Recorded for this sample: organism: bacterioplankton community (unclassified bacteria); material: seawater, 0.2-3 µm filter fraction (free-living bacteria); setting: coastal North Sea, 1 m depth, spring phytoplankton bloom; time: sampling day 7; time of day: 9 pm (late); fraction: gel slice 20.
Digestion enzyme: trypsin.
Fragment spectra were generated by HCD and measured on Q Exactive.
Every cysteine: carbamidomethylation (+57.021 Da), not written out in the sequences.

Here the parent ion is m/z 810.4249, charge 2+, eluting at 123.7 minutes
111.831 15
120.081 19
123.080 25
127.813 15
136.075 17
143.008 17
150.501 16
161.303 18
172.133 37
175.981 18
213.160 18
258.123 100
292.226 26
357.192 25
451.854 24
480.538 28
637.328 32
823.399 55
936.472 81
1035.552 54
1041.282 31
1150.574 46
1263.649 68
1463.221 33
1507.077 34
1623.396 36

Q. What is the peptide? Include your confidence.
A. AWVLDVLADEGYIR 0.99

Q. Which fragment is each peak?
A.
y5+	637.328
y7+	823.399
y8+	936.472
y9+	1035.552
y10+	1150.574
y11+	1263.649
b2+	258.123
b3+	357.192
int. VL	213.160
Imm-Y	136.075

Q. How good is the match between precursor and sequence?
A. m/z calculated: 810.4250. Resulting error: -0.2 ppm.

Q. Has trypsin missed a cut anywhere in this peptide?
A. The peptide contains none.

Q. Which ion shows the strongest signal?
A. Identity of m/z 258.123: b2+ - the first 2 residues (AW), charge 1+.